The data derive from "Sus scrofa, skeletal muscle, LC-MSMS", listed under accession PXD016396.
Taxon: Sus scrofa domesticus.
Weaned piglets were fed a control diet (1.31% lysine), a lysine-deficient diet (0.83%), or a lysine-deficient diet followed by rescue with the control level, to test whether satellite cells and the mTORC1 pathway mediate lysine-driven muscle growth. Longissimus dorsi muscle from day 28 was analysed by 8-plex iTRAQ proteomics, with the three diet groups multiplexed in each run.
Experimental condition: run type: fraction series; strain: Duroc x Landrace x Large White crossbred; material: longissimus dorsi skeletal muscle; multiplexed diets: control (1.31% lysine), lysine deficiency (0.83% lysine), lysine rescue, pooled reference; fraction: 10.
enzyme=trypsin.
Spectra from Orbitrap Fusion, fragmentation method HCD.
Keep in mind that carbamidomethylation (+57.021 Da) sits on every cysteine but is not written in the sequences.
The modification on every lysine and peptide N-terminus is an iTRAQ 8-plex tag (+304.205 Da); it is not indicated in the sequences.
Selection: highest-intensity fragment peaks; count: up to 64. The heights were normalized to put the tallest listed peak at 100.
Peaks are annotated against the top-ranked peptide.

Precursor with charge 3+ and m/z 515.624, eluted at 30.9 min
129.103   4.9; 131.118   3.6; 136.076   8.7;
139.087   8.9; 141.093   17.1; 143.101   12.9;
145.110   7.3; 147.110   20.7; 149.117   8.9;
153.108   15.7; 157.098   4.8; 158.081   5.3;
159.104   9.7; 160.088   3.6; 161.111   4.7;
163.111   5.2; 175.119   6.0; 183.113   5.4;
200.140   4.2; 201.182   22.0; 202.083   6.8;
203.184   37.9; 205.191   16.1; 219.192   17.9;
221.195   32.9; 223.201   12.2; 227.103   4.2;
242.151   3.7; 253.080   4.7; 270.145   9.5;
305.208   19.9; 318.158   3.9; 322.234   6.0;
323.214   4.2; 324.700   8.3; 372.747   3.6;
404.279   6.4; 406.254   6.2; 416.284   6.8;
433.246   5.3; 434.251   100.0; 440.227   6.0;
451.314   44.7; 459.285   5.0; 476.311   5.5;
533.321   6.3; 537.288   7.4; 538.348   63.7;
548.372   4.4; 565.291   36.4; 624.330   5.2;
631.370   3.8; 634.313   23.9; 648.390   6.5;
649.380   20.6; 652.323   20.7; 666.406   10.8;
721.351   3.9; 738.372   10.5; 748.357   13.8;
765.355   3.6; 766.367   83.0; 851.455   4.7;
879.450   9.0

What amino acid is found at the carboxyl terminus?
K (lysine).

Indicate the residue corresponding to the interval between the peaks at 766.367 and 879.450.
The distance between the peaks is 113.083, which fits the residue mass of leucine or isoleucine (L/I), 113.084.

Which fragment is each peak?
m/z 202.08: int. SN
m/z 242.15: int. LQ
m/z 324.70: y3-H2O²⁺
m/z 406.25: a1
m/z 434.25: b1
m/z 451.31: y1
m/z 538.35: y2
m/z 565.29: b2
m/z 624.33: a3
m/z 634.31: b3-H2O
m/z 648.39: y3-H2O
m/z 649.38: y3-NH3
m/z 652.32: b3
m/z 666.41: y3
m/z 738.37: a4
m/z 748.36: b4-H2O
m/z 766.37: b4
m/z 851.46: a5
m/z 879.45: b5

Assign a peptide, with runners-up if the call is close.
1. EMSNLQSK | confident

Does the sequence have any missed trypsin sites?
No site was missed.